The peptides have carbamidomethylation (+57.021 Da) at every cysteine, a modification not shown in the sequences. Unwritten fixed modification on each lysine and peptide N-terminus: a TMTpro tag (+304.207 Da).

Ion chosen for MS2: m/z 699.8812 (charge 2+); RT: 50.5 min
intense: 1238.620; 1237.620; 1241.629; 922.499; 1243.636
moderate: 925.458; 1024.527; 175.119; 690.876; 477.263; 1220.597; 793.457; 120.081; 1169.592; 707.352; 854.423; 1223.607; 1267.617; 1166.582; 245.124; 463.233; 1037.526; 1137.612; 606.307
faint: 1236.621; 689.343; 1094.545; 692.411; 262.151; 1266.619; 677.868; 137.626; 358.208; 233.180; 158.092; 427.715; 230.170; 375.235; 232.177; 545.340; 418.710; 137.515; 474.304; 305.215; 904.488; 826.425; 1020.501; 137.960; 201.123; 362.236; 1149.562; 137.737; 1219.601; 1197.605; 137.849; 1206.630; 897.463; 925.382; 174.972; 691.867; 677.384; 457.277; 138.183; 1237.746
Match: GDETFAVLSR
Estimated confidence: 99%
Lower-ranked matches: n/a
PTMs: only the fixed ones
Chemical formula: C55[13C]7H100N14[15N]2O20
Calculated monoisotopic mass: 1397.7475 Da
Mass error: +0.2 ppm
Bond coverage: 9 of 9
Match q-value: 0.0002
Explained peaks:
ion	m/z
imm F	120.081
y1-NH3	158.092
y1	175.119
y2-NH3	245.124
y2	262.151
whole tag	305.215
y3-NH3	358.208
b1	362.236
y3	375.235
y4-NH3	457.277
y4	474.304
b2	477.263
y5	545.340
b3	606.307
b4-H2O	689.343
prec-H2O(2+)	690.876
y6	692.411
b4	707.352
y7	793.457
a5	826.425
b5	854.423
a6	897.463
y8-H2O	904.488
y8	922.499
b6	925.458
y9-NH3	1020.501
b7	1024.527
y9	1037.526
b8	1137.612
b9-H2O	1206.630

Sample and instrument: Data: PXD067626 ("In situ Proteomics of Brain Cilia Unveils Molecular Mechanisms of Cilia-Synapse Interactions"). Taxonomy: Mus musculus. The sample: extract: streptavidin-enriched biotinylated proteins; fraction: fraction 5. Protease used: trypsin. Peptides were fragmented with HCD.